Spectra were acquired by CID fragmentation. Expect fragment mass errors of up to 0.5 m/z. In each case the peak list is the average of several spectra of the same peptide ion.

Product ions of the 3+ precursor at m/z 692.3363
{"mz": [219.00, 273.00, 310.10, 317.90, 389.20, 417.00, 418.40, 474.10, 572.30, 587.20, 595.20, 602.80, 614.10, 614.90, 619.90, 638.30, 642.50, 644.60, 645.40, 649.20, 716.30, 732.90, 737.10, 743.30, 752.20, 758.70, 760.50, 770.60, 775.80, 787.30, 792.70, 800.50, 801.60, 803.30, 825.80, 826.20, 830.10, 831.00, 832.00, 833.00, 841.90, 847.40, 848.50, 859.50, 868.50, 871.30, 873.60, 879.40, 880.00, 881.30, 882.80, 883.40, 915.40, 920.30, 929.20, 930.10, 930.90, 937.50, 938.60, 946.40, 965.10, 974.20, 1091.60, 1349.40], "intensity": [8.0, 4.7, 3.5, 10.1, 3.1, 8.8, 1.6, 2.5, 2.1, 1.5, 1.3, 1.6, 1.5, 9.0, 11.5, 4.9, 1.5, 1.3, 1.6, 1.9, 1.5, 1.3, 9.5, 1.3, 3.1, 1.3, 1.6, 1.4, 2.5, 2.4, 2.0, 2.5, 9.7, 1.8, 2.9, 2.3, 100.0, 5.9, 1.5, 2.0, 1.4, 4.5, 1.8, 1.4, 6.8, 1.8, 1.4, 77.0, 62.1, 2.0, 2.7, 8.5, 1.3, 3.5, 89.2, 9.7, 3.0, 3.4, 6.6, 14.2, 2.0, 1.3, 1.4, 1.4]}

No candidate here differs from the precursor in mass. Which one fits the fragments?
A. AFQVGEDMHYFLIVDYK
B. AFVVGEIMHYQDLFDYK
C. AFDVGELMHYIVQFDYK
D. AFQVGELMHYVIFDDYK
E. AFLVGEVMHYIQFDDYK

Option B: AFVVGEIMHYQDLFDYK.

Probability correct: 99%
Marked peaks:
ion	m/z
y2	310.10
y4	572.30
y6	800.50
y9²⁺	614.90
y11²⁺	737.10
y12²⁺	801.60
y13²⁺	830.10
y14²⁺	879.40
y15²⁺	929.20
y15³⁺	619.90
b2	219.00
b3	317.90
b4	417.00
b5	474.10
b8	847.40
b11²⁺	638.30
b13²⁺	752.20
b14²⁺	825.80
b15²⁺	883.40
b16²⁺	965.10
a4	389.20
b8 iso1	848.50